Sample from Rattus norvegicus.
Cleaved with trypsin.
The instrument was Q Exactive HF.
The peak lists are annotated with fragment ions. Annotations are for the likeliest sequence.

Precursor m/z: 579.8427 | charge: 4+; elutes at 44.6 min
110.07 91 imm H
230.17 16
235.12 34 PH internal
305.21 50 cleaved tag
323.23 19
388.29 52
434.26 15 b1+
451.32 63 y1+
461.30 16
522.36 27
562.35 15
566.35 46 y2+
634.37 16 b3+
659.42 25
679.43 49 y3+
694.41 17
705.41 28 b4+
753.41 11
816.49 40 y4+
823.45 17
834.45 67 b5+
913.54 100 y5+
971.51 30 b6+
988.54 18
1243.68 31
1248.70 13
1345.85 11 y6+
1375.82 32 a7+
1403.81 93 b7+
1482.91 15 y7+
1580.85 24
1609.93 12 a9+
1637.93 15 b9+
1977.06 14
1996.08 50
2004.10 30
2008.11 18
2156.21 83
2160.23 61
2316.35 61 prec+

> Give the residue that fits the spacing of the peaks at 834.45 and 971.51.
The residue mass of histidine (H) is 137.06, which matches the gap of 137.06.

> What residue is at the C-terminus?
That is lysine (K).

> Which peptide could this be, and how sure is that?
1. (+304.21)-ESIAEHK(+304.21)PHIDK(+304.21), probability 99%

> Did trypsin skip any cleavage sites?
No site was missed.